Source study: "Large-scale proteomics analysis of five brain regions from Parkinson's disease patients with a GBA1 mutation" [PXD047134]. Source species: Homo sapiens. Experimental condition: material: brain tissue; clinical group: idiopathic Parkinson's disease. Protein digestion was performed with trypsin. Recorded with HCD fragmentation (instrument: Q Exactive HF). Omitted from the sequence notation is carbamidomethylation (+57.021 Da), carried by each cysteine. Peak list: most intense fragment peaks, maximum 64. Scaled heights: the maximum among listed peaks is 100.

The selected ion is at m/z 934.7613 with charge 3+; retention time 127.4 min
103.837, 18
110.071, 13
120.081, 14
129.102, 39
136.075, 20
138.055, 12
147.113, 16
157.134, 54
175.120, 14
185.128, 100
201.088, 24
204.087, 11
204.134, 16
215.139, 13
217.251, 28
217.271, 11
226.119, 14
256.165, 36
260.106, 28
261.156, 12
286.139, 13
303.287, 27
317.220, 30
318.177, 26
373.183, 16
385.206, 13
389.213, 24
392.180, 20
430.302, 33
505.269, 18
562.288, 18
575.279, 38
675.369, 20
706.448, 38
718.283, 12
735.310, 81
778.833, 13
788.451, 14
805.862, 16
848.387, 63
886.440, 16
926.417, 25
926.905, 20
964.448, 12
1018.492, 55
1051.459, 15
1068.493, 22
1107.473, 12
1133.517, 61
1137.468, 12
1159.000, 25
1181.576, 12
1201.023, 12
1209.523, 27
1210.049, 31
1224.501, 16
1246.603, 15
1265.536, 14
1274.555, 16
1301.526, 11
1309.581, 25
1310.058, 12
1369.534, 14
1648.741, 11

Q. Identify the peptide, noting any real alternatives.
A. LAAETSQGQHMGTDELDGLLCGEANGK (99%)

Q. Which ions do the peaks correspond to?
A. [(110.071, "imm(H)"), (129.102, "y1-H2O"), (147.113, "y1"), (157.134, "a2"), (185.128, "b2"), (201.088, "int(AE)"), (204.134, "y2"), (256.165, "b3"), (286.139, "int(LDG)"), (318.177, "y3"), (385.206, "b4"), (389.213, "y4"), (575.279, "y6"), (718.283, "y7-NH3"), (735.310, "y7"), (778.833, "b15(2+)"), (848.387, "y8"), (886.440, "b9"), (1018.492, "y10"), (1051.459, "y20(2+)"), (1133.517, "y11"), (1159.000, "y22(2+)"), (1201.023, "y23-NH3(2+)"), (1209.523, "y23(2+)"), (1246.603, "y12"), (1265.536, "y24-NH3(2+)"), (1309.581, "y25(2+)"), (1648.741, "y16")]

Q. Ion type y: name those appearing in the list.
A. y1, y2, y3, y4, y6, y7, y8, y10, y11, y12, y16, y20, y22, y23 and y25.

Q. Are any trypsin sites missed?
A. Zero missed sites.

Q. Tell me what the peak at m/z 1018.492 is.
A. The annotation at m/z 1018.492 is y10, which stands for the last 10 residues (GLLCGEANGK), charge 1+.

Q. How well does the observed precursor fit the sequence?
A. The theoretical m/z is 934.7605, which gives an error of +0.9 ppm.